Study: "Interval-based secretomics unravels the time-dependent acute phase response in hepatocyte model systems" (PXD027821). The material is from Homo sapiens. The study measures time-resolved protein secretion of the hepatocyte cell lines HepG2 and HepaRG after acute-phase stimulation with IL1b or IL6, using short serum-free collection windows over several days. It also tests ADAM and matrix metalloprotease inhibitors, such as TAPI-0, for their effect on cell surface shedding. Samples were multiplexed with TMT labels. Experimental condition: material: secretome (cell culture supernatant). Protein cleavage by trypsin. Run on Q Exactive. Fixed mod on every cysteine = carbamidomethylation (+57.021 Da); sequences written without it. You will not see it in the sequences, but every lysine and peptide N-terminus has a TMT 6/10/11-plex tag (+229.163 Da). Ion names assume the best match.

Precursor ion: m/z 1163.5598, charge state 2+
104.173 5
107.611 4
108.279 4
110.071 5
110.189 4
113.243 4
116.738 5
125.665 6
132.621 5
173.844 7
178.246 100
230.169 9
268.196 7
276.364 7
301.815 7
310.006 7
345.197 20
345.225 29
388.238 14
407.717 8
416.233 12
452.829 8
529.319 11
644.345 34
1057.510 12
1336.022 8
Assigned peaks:
110.071: imm. H
230.169: cleaved tag
345.197: b1
345.225: y3
388.238: a2
416.233: b2
529.319: b3
644.345: b4
1057.510: y9
Possible peptides:
- DALDGPAAEAEPEHSFDGLR (90%)
Modifications: only the fixed ones
Formula: C97[13C]4H153N26[15N]O36
Theoretical neutral mass: 2325.1076 Da
Precursor error: -1.1 ppm
Backbone bonds with an ion: 6 of 19
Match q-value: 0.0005
Protein match: Plectin (PLEC, Q15149)
Protein positions: 2768-2787
Organism: Homo sapiens
Measured neutral mass: 2325.105 Da
Order not shown by the fragments: G5-E11, P12-D17, G18-R20